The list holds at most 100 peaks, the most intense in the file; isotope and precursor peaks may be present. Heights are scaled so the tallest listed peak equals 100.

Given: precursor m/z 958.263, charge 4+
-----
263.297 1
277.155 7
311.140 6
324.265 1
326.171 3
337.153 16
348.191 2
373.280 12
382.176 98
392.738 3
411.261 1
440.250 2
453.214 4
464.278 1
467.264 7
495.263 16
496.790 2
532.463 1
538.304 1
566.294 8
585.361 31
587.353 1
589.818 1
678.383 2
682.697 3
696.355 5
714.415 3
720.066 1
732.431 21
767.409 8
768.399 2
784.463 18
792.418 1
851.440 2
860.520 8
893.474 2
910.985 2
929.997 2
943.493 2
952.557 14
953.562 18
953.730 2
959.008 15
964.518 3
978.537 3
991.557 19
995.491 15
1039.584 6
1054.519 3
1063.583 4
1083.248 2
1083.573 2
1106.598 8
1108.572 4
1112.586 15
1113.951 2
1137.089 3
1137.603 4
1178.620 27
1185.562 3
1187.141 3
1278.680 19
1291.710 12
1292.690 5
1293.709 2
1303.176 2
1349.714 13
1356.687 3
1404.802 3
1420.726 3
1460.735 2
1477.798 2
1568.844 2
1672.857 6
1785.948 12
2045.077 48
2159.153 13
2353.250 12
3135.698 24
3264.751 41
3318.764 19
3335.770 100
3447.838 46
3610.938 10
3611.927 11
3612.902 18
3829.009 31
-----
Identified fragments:
277.155 int YI
311.140 int FY
326.171 int DIP
348.191 int YIA
373.280 y3
382.176 b3
440.250 int PKDV
467.264 a4
495.263 b4
538.304 a5
566.294 b5
585.361 y5
714.415 y6-H2O
720.066 y19^3
732.431 y6
851.440 b24^3
860.520 y7
893.474 b17^2
991.557 y8
995.491 b9
1063.583 b20^2
1106.598 y9
1112.586 y31^3
1137.089 y20^2
1278.680 y11
1292.690 y23^2
1349.714 y12
1460.735 y13-NH3
1477.798 y13
1672.857 b16
1785.948 b17
2045.077 y18
2353.250 b22
3135.698 y29
3264.751 y30
3318.764 y31-NH3
3335.770 y31
Proposed peptides:
  AFYIAESGRPGPVLVDIPKDVQQATADMKFPDLIK (99%)
Modifications: none; Molecular formula: C175H277N43O51S; Matched intensity: 63%; Bond coverage: 19 of 34; Protein: Acetolactate synthase (ilvB, A0A060HND7); Residues: 144-178; Measured neutral mass: 3829.023 Da

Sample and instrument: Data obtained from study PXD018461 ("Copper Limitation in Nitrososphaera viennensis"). In terms of species, the sample is from Nitrososphaera viennensis EN76. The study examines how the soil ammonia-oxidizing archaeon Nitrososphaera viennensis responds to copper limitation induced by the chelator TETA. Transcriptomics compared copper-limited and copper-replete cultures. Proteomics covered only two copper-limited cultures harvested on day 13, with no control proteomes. Sample conditions: strain: EN76; material: cells; treatment: copper limitation (TETA chelator); time: 13 days; extract: TRIzol protein extract. Peptides were generated by digestion with trypsin. Analysis was carried out on Q Exactive Plus. Where isotope peaks gave a fragment's charge, it was converted to its singly charged m/z.